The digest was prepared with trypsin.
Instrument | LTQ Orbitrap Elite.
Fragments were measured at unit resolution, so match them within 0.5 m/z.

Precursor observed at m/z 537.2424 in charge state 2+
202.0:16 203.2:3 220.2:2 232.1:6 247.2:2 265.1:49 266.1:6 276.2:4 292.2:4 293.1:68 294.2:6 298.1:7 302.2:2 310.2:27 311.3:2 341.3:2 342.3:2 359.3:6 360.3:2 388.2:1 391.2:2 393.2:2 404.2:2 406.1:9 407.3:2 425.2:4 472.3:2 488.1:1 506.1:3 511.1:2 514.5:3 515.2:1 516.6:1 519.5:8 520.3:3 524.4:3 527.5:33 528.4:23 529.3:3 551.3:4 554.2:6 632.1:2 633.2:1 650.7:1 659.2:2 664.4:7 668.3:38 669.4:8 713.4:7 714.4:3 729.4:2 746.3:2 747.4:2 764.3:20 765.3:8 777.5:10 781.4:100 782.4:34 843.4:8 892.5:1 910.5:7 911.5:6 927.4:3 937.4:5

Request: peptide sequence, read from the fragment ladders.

Precursor m/z 537.2424 at 2+ works out to 1072.470 Da neutral mass.

The y series is read from the C-terminus and starts from water plus a proton (19.018):
y2 310.2: +291.2 = a gap consistent with C(+57.02) + M, or K/Q + Y
y3 425.2: +115.0 = D
y4 554.2: +129.0 = E
y5 668.3: +114.1 = N
y6 781.4: +113.1 = L/I
The gap from the last y ion to the whole peptide (MH+) is 292.1, which corresponds to a gap consistent with E + Y

b series from the N-terminal end, starting value H+ (1.007):
b2 293.1: +292.1 = a gap consistent with E + Y
b3 406.1: +113.0 = L/I
b 764.3: +358.2 = a gap of unknown composition
b 927.4: +163.1 = Y
Taking water and the last b ion from MH+ leaves 128.1 = K/Q

These singly charged ions give only part of the sequence: <292.1>LNEDY(K/Q). Leu and Ile weigh the same, so both are written L.

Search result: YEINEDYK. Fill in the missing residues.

YE weighs 292.106, for the gap of 292.1.
The peptide's calculated mass is 1072.471 Da.

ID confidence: 0.99
Peak assignments:
m/z 265.1: a2+
m/z 292.2: y2-H2O+
m/z 293.1: b2+
m/z 310.2: y2+
m/z 406.1: b3+
m/z 425.2: y3+
m/z 554.2: y4+
m/z 668.3: y5+
m/z 669.4: y5+ isotope
m/z 746.3: b6-H2O+
m/z 764.3: b6+
m/z 765.3: b6+ isotope
m/z 781.4: y6+
m/z 782.4: y6+ isotope
m/z 927.4: b7+